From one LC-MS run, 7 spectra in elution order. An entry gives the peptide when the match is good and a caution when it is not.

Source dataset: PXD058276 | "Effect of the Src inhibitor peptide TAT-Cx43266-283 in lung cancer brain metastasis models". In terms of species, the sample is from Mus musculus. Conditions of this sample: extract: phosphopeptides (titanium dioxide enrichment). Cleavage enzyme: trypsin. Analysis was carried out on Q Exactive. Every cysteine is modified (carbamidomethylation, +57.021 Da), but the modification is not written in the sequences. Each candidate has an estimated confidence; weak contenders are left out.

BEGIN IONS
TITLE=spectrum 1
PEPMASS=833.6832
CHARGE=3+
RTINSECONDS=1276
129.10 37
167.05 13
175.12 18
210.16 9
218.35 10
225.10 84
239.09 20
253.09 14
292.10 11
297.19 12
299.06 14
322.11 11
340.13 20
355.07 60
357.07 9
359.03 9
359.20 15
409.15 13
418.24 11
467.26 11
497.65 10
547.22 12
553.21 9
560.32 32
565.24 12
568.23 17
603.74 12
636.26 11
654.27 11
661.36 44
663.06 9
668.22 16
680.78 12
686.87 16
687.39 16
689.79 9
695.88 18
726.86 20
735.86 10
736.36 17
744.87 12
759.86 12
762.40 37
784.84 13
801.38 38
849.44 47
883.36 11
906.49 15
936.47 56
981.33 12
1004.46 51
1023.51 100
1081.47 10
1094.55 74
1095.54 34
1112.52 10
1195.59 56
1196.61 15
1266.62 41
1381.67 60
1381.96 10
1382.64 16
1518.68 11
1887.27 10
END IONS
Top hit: HSDSGS(ph)DSKHDATASSSTTAAATAR [0.40]; else HSDS(ph)GSDSKHDATASSSTTAAATAR [0.40]; else HSDSGSDS(ph)KHDATASSSTTAAATAR [0.20]
Assigned peaks under the best match: {"y_1": 175.12, "y_4": 418.24, "y_6": 560.32, "y_7": 661.36, "y_8": 762.40, "y_9": 849.44, "y_10": 936.47, "y_11": 1023.51, "y_12": 1094.55, "y_13": 1195.59, "y_14": 1266.62, "y_15": 1381.67, "y_16^2": 759.86, "b_2": 225.10, "b_3": 340.13, "b_9": 981.33, "b_3-18": 322.11, "b_4-18": 409.15, "b_6-98": 553.21, "b_7-98": 668.22, "b_9-98": 883.36, "b_11-98^2": 568.23, "b_12-98^2": 603.74, "b_13-98^2": 654.27, "b_14-98^2": 689.79, "internal HD": 253.09}

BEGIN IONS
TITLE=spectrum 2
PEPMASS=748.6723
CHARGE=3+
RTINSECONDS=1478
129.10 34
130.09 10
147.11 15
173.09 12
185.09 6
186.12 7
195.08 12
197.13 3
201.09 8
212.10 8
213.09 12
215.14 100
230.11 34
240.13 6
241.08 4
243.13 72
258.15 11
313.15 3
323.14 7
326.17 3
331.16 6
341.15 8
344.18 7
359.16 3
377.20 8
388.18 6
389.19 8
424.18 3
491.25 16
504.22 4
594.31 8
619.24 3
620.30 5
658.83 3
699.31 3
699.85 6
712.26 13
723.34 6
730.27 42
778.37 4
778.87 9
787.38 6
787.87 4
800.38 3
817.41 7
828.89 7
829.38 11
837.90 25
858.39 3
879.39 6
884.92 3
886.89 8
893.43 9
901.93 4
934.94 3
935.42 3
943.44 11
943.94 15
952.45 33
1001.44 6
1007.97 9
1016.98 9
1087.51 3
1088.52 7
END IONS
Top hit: IETQTQEEVRDS(ph)KENTEK [0.99]
Assigned peaks: {"y_1": 147.11, "y_3": 377.20, "y_4": 491.25, "y_14^2": 886.89, "y_16^2": 1001.44, "b_2": 243.13, "b_3": 344.18, "y_1-18": 129.10, "y_1-17": 130.09, "y_2-18": 258.15, "y_7-98": 817.41, "y_10-98^2": 594.31, "y_11-98^2": 658.83, "y_11-17^2": 699.31, "y_12-98^2": 723.34, "y_13-98^2": 787.38, "y_14-98^2": 837.90, "y_15-98^2": 901.93, "y_16-98^2": 952.45, "y_17-98^2": 1016.98, "b_3-18": 326.17, "a_2": 215.14, "internal TQ-18": 212.10, "internal TQ": 230.11, "internal TQT-18": 313.15, "internal TQT": 331.16, "internal ETQ-18": 341.15, "internal ETQ": 359.16}

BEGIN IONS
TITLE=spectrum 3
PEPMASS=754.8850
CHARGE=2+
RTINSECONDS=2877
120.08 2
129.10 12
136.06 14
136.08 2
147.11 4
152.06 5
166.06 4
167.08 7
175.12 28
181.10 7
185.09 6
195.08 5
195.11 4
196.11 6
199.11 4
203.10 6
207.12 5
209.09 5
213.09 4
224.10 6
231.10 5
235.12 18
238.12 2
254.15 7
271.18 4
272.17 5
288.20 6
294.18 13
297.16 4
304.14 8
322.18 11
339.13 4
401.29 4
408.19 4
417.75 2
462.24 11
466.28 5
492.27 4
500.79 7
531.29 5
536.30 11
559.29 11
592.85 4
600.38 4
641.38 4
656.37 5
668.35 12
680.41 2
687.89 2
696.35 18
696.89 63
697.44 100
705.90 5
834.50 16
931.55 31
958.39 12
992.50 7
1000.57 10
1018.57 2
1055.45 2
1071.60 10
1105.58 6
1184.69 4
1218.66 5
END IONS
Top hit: EPLAS(ph)PHPAQLLR [0.99]
Assigned peaks: {"y_1": 175.12, "y_2": 288.20, "y_3": 401.29, "y_5": 600.38, "y_6": 697.44, "y_7": 834.50, "y_7^2": 417.75, "y_8": 931.55, "y_8^2": 466.28, "y_2-17": 271.18, "y_6-17": 680.41, "y_9-98": 1000.57, "y_9-98^2": 500.79, "y_10-98": 1071.60, "y_10-98^2": 536.30, "y_11-98": 1184.69, "y_11-98^2": 592.85, "y_12-98^2": 641.38, "b_2-18": 209.09, "b_3-18": 322.18, "a_2": 199.11, "precursor-98^2": 705.90, "internal PH-28": 207.12, "internal PH": 235.12, "internal PAQ": 297.16}

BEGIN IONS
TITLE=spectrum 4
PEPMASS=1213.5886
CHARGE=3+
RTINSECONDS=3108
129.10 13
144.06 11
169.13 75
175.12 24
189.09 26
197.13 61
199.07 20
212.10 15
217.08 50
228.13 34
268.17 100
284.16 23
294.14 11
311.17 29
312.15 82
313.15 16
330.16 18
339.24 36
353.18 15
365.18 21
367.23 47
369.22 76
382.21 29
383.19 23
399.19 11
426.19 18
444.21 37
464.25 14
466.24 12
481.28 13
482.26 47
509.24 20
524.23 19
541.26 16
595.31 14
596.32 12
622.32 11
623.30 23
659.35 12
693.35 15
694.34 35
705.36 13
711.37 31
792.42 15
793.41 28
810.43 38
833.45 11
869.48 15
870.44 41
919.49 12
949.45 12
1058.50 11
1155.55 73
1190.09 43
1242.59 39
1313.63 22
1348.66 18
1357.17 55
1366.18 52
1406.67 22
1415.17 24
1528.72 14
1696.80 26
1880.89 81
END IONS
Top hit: DTLNPVAVPVSS(ph)PTATKPSPANTASPCTSNINPPR [0.75]; else DTLNPVAVPVS(ph)SPTATKPSPANTASPCTSNINPPR [0.15]
Assigned peaks under the best match: {"y_1": 175.12, "y_3": 369.22, "y_9": 1058.50, "y_10": 1155.55, "y_11": 1242.59, "y_12": 1313.63, "y_14": 1528.72, "y_16": 1696.80, "y_18": 1880.89, "y_23^2": 1190.09, "y_27^2": 1415.17, "b_2": 217.08, "b_3": 330.16, "b_4": 444.21, "b_5": 541.26, "b_7": 711.37, "b_8": 810.43, "y_4-17": 466.24, "y_27-98^2": 1366.18, "b_2-18": 199.07, "b_3-18": 312.15, "b_4-18": 426.19, "b_5-17": 524.23, "b_6-18": 622.32, "b_6-17": 623.30, "b_7-18": 693.35, "b_7-17": 694.34, "b_8-18": 792.42, "b_8-17": 793.41, "a_2": 189.09, "internal PV-28": 169.13, "internal PV": 197.13, "internal NP": 212.10, "internal LN": 228.13, "internal PVA": 268.17, "internal PVS": 284.16, "internal NPV": 311.17, "internal PSPA": 353.18, "internal PVAV": 367.23, "internal NPVA": 382.21}

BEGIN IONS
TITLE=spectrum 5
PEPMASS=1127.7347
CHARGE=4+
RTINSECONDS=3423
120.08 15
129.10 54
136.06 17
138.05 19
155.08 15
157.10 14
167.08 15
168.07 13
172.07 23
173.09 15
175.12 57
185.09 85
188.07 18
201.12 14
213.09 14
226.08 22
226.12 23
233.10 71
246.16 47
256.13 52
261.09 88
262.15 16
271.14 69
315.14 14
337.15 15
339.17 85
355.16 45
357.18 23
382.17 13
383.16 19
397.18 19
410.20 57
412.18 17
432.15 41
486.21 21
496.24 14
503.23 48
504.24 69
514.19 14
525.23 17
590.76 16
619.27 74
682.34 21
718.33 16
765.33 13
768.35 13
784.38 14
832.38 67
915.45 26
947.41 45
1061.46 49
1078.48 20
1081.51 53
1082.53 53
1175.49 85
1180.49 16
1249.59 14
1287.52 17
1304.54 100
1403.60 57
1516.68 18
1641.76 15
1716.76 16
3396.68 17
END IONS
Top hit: MENGVLGNALEGVHVEEEEGEKT(ph)EDESLVENNDNVDEEAR [0.50]; else MENGVLGNALEGVHVEEEEGEKTEDES(ph)LVENNDNVDEEAR [0.40]
Assigned peaks under the best match: {"y_1": 175.12, "y_2": 246.16, "y_4": 504.24, "y_5": 619.27, "y_6": 718.33, "y_7": 832.38, "y_8": 947.41, "y_10": 1175.49, "y_11": 1304.54, "y_12": 1403.60, "y_13": 1516.68, "b_2": 261.09, "b_4": 432.15, "b_5-17": 514.19, "a_2": 233.10, "internal GV-28": 129.10, "internal GV": 157.10, "internal NG": 172.07, "internal SL": 201.12, "internal NGV": 271.14}

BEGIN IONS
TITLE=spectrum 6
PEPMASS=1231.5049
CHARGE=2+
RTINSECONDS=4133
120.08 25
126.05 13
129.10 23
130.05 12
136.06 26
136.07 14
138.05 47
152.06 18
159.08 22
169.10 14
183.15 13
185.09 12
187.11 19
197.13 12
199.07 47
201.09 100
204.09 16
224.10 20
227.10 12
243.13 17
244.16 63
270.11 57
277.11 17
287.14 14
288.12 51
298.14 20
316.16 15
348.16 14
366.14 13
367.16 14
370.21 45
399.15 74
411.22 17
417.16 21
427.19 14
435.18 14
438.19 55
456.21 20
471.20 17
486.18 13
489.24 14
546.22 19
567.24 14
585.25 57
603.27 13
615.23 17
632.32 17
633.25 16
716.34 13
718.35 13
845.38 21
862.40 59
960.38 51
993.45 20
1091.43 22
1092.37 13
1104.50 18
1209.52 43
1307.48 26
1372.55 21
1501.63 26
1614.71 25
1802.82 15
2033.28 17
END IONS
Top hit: ESAEFSVLEYSEMGSSFNGS(ph)PK [0.90]
Assigned peaks: {"y_2": 244.16, "y_9": 960.38, "y_10": 1091.43, "y_12": 1307.48, "b_3": 288.12, "b_4": 417.16, "y_1-18": 129.10, "y_4-98": 370.21, "y_7-98": 718.35, "y_9-98": 862.40, "y_10-98": 993.45, "y_12-98": 1209.52, "y_14-98": 1501.63, "y_15-98": 1614.71, "b_2-18": 199.07, "b_3-18": 270.11, "b_4-18": 399.15, "b_5-18": 546.22, "b_6-18": 633.25, "internal SA": 159.08, "internal SV-18": 169.10, "internal SV": 187.11, "internal AE": 201.09, "internal LE": 243.13, "internal AEF": 348.16, "internal SAEF": 435.18, "Imm-F": 120.08, "Imm-Y": 136.07}

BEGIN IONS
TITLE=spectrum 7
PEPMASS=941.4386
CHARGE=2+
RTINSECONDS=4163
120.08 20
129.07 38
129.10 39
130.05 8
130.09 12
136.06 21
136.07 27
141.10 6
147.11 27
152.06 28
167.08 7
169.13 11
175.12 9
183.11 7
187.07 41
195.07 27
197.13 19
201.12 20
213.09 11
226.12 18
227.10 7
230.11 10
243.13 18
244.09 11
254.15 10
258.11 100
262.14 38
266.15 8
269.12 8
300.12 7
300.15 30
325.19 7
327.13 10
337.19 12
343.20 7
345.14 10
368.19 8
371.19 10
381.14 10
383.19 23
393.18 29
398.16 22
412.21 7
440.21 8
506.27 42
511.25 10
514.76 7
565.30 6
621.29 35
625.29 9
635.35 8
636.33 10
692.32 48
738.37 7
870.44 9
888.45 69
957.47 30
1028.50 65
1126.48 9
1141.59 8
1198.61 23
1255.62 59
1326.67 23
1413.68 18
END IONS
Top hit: AGELSAGGLAS(ph)PVADLMDK [0.99]
Assigned peaks: {"y_1": 147.11, "y_2": 262.14, "y_3": 393.18, "y_4": 506.27, "y_5": 621.29, "y_6": 692.32, "y_8": 888.45, "y_10": 1126.48, "b_2": 129.07, "b_3": 258.11, "b_4": 371.19, "y_1-18": 129.10, "y_1-17": 130.09, "y_8-18": 870.44, "y_9-98": 957.47, "y_10-98": 1028.50, "y_10-98^2": 514.76, "y_11-98": 1141.59, "y_12-98": 1198.61, "y_13-98": 1255.62, "y_14-98": 1326.67, "y_15-98": 1413.68, "b_5-18": 440.21, "b_6-18": 511.25, "b_8-18": 625.29, "b_9-18": 738.37, "a_3": 230.11, "a_4": 343.20, "internal PV-28": 169.13, "internal LS-18": 183.11, "internal GE": 187.07, "internal PV": 197.13, "internal LS": 201.12, "internal EL": 243.13, "internal GEL": 300.15, "internal PVAD": 383.19}